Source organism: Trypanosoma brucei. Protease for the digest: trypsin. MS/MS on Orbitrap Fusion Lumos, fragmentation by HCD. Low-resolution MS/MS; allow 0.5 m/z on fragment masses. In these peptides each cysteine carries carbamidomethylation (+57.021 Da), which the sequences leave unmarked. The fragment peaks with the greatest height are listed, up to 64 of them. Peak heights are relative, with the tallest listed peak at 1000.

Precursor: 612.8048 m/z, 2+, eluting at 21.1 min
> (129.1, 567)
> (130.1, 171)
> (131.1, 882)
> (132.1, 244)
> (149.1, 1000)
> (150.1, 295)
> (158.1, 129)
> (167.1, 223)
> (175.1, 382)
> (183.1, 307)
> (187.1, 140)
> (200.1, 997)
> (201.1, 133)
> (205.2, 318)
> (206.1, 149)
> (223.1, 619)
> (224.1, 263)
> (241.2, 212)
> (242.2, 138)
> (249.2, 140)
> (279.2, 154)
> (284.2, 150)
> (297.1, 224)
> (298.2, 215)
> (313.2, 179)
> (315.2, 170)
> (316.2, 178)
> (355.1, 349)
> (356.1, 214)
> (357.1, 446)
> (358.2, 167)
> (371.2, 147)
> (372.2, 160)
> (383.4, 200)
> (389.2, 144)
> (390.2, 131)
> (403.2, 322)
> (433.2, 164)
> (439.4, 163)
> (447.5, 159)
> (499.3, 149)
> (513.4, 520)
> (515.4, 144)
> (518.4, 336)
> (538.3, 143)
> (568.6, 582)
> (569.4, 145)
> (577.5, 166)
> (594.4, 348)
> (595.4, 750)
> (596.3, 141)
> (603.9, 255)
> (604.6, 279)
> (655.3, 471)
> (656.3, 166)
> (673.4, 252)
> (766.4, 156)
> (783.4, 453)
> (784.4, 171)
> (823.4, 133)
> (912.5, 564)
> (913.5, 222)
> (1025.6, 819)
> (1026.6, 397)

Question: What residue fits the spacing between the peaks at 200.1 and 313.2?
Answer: The gap is 113.1, which matches leucine or isoleucine (L/I), residue mass 113.1.

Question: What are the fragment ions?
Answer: 158.1 [y1-NH3], 175.1 [y1], 183.1 [b2-NH3], 200.1 [b2], 313.2 [b3], 403.2 [y3], 513.4 [y8++], 518.4 [y4], 577.5 [y9++], 603.9 [parent-H2O++], 655.3 [y5], 656.3 [y5 13C], 766.4 [y6-NH3], 783.4 [y6], 784.4 [y6 13C], 912.5 [y7], 913.5 [y7 13C], 1025.6 [y8], 1026.6 [y8 13C]

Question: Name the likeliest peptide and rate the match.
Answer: AQLEQHDVER
ID confidence: very high

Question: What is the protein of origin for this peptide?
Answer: Cilia- and flagella-associated protein 45 (Tb08.4A8.180, Q57UZ3), residues 197 to 206.

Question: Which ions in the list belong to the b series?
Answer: b2 and b3.

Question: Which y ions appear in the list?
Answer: y1, y3, y4, y5, y6, y7, y8 and y9.

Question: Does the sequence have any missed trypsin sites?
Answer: None.